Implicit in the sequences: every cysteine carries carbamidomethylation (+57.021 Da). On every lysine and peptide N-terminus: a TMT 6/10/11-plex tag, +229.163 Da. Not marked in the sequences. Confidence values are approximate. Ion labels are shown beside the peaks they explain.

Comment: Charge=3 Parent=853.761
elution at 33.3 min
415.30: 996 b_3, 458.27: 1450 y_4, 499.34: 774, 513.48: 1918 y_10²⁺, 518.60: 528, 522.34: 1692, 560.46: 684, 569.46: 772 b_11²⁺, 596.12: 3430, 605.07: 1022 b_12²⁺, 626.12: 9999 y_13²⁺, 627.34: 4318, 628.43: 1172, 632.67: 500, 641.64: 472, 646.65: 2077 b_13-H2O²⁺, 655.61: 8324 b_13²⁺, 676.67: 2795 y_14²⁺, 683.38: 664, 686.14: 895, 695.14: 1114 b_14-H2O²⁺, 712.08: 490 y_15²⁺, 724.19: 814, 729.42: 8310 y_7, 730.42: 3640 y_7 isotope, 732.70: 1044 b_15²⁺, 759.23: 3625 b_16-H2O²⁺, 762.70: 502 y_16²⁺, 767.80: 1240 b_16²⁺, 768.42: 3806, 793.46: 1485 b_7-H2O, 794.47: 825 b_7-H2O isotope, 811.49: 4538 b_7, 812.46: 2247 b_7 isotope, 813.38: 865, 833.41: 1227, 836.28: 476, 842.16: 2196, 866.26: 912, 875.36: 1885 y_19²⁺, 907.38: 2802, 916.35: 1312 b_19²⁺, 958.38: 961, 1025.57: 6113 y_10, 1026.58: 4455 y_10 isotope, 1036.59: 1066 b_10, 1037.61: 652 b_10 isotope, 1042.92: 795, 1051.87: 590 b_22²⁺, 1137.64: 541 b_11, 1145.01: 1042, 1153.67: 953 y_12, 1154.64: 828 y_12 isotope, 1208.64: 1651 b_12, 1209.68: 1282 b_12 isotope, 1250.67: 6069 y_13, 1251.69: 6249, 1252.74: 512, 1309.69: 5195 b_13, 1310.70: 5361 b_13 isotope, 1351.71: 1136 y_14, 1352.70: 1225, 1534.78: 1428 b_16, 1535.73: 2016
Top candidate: GGAPDPSPGATATPGAPAQPSSPDAR, 99%
PTMs: only the fixed ones; Molecular formula: C105[13C]4H172N31[15N]O39; Monoisotopic mass: 2558.2564 Da; Intensity explained: 71%; Source protein: Zinc finger and BTB domain-containing protein 7A (ZBTB7A, O95365); Organism: Homo sapiens

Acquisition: The sample was prepared from Homo sapiens. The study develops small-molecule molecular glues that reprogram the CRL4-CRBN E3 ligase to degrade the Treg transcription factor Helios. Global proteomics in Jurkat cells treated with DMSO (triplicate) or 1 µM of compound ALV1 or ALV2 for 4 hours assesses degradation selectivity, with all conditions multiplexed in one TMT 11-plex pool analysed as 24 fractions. Experimental condition: run type: fraction series; strain: Jurkat; material: cells; health: T-cell acute lymphoblastic leukemia cell line; time: 4 hours; tmt channels: vehicle (DMSO) x3, ALV1 1 µM, ALV2 1 µM; fraction: 8. The proteins were cleaved with trypsin. Note that the data were acquired on Orbitrap Fusion Lumos with CID fragmentation. Fragments were measured at unit resolution, so match them within 0.5 m/z.